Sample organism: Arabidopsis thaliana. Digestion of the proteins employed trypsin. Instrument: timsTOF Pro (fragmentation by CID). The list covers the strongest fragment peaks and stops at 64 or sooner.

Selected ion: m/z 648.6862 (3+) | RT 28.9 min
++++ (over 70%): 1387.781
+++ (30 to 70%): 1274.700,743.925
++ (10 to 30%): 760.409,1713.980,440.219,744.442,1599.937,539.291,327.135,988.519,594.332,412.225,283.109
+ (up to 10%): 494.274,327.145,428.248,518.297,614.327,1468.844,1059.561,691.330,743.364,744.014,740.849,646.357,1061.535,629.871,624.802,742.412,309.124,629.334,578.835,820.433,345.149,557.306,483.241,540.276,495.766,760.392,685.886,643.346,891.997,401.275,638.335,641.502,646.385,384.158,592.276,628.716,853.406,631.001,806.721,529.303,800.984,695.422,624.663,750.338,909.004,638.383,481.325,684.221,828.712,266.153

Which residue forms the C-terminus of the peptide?
K, that is, lysine.

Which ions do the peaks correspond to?
y5 518.297
y6 +Q 646.357
y7 +N 760.392
y9 +EV 988.519
y10 +A 1059.561
y11^2+ +K 594.332
y12 +S 1274.700
y13 +I 1387.781
y14^2+ +V 743.925
y15 +L 1599.937
y16 +N 1713.980
b3 +ETN 345.149
b5 +LV 557.306
b14^2+ 742.412
y6-NH3 629.334
y7-NH3 743.364
y13-NH3^2+ 685.886
y14-H2O 1468.844
b3-H2O 327.135
b4-H2O 440.219
b5-H2O 539.291
b5-NH3 540.276
a5 529.303

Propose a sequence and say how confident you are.
ETNLVISKAEVNQGNTVK
Certainty: 99%

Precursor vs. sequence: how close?
The calculated value is m/z 648.6847, and the resulting error is +2.3 ppm.

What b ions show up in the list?
b3, b5 and b14.